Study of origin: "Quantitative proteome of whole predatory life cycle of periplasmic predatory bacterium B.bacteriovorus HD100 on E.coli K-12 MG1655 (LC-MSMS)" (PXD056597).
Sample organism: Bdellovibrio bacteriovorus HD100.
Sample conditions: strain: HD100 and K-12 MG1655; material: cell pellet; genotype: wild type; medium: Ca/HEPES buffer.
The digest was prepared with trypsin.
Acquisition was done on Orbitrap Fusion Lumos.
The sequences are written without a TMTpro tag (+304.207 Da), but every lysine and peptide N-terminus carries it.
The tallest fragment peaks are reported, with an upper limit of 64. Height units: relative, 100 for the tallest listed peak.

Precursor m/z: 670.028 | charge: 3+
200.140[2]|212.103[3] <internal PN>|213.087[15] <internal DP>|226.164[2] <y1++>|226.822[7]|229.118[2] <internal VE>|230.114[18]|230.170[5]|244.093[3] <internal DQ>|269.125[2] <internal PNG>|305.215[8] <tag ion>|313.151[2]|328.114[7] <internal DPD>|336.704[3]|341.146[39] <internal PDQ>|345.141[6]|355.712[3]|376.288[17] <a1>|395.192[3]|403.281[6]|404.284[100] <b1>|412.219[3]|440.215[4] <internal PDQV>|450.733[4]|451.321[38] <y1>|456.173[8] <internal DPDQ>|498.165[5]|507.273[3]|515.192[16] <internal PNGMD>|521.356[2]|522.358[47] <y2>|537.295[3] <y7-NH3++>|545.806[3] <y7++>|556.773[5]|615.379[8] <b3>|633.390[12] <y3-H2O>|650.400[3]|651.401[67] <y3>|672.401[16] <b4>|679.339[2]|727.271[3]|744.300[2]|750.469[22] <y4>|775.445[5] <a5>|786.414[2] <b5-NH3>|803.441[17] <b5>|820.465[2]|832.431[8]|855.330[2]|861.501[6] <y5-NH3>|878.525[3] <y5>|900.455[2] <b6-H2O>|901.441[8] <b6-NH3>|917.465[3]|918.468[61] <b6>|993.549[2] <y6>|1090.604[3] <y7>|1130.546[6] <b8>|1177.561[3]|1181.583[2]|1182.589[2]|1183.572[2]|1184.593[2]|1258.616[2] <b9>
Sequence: VPNGMDPDQVEAK
Match confidence: 99%
PTMs: only the fixed ones; Formula: C74[13C]14H144N18[15N]4O28S; Calculated monoisotopic mass: 2007.0592 Da; Explained intensity: 83%; Bonds covered: 11 of 12; Protein's organism: Bdellovibrio bacteriovorus; Measured neutral mass: 2007.062 Da; Order taken from the database: P2-N3